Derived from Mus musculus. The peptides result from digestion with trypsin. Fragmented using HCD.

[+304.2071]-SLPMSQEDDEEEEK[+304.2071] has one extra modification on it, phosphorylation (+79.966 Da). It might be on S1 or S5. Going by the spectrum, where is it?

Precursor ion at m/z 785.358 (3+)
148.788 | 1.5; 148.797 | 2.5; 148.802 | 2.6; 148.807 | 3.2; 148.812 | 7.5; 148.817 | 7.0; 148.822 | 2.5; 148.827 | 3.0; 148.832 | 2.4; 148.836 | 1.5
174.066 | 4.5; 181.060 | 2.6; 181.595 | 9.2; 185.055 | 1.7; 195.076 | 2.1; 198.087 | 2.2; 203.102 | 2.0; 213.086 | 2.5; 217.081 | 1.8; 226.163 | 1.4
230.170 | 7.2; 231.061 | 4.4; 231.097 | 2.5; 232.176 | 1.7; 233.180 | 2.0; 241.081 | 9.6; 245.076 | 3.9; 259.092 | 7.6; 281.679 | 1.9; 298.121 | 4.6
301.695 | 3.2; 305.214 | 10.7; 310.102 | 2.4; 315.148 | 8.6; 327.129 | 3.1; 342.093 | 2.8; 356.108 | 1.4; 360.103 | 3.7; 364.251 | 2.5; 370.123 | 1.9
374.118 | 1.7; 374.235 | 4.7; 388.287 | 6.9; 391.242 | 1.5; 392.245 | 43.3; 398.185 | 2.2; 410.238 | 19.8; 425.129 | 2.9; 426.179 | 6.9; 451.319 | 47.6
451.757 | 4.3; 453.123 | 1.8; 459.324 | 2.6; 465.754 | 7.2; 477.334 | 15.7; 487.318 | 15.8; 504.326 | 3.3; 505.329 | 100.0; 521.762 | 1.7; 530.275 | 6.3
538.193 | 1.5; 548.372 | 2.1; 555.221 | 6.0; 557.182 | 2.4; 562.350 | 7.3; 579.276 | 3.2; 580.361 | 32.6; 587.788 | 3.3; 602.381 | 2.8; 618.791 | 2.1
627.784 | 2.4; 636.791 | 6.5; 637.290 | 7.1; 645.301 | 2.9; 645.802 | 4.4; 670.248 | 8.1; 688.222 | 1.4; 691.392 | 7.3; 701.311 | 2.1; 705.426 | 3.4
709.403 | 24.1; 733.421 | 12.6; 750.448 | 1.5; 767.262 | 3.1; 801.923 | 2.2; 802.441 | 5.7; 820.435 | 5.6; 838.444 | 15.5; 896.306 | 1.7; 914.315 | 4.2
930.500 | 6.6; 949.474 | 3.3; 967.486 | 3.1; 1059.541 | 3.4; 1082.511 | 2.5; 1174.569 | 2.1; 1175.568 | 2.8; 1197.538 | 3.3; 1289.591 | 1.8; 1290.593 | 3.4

b1 at 392.245, b2 at 505.329 and b4 at 733.421 can be matched with the modification on S5, but not with it on S1. The modification lies on S5, hence [+304.2071]-SLPMS[+79.9663]QEDDEEEEK[+304.2071].

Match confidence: confident, 99%
Peak annotations:
217.081,int ED-CO
226.163,y1²⁺
231.061,int DD
231.097,int EE-CO
241.081,int EE-H2O
245.076,int ED
259.092,int EE
281.679,y2-H2O²⁺
305.214,whole tag
342.093,int EDD-H2O
356.108,int DEE-H2O
360.103,int EDD
364.251,a1
374.118,int DEE
392.245,b1
451.319,y1
477.334,a2
487.318,b2-H2O
505.329,b2
562.350,y2-H2O
580.361,y2
602.381,b3
691.392,y3-H2O
705.426,a4
709.403,y3
733.421,b4
802.441,b5-H3PO4
820.435,y4-H2O
838.444,y4
930.500,b6-H3PO4
949.474,y5-H2O
967.486,y5
1059.541,b7-H3PO4
1082.511,y6
1174.569,b8-H3PO4
1175.568,b8-H3PO4 iso1
1197.538,y7
1289.591,b9-H3PO4